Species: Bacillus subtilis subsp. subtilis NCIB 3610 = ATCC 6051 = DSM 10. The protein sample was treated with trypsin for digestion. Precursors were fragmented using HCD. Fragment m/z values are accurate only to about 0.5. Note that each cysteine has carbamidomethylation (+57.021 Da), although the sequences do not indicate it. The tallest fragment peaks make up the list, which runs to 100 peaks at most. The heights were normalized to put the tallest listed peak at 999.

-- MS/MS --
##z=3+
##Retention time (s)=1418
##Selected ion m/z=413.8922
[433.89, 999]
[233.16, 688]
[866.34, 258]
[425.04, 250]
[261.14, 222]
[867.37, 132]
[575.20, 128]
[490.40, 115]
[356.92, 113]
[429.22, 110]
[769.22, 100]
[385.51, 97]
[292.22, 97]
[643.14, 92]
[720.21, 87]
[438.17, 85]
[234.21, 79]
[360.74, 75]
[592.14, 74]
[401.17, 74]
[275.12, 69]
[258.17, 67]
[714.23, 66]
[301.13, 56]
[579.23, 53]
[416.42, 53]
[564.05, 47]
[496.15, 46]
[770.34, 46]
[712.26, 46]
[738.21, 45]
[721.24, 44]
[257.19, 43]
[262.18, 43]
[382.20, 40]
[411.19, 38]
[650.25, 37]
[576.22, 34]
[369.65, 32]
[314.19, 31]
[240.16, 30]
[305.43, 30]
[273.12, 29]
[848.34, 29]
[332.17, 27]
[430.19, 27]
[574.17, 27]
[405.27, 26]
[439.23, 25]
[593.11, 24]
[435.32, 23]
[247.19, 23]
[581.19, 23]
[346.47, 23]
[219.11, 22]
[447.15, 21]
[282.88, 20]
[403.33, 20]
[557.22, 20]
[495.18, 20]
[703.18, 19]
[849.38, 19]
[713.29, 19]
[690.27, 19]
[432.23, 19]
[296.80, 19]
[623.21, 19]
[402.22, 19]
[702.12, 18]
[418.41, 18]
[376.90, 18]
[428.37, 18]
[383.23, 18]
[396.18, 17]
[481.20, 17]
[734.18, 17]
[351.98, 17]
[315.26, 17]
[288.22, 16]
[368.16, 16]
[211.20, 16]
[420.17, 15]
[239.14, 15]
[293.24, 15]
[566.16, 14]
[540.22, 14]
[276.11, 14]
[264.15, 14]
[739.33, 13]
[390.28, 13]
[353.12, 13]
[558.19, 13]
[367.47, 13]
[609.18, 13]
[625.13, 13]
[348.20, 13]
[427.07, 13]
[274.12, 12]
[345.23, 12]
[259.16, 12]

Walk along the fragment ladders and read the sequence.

Neutral mass 1238.655 Da (precursor m/z 413.8922, 3+).

y series, reading in from the C-terminus, initial value water plus a proton (19.018):
y2 275.12: +256.10 = a gap consistent with K/Q + K/Q
y3 438.17: +163.05 = Y
y4 575.20: +137.03 = H
y5 712.26: +137.06 = H
y6 769.22: +56.96 = G
y7 866.34: +97.12 = P
From the final y ion to the full peptide (MH+): 373.32 = an unread stretch

Sequence with mass gaps: <gap 373.32>PGHHY<gap 256.10>.

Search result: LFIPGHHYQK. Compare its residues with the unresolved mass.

LFI accounts for the 373.32 gap (calc. 373.237).
QK accounts for the 256.10 gap (calc. 256.154).
The peptide's calculated mass is 1238.656 Da.

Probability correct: 0.99
Peaks accounted for: a2+ = 233.16; b2+ = 261.14; y2+ = 275.12; y5++ = 356.92; y6++ = 385.51; y7++ = 433.89; y3+ = 438.17; y3+ isotope = 439.23; y8++ = 490.40; y4+ = 575.20; y4+ isotope = 576.22; y5+ = 712.26; y5+ isotope = 713.29; y6+ = 769.22; y6+ isotope = 770.34; y7+ = 866.34; y7+ isotope = 867.37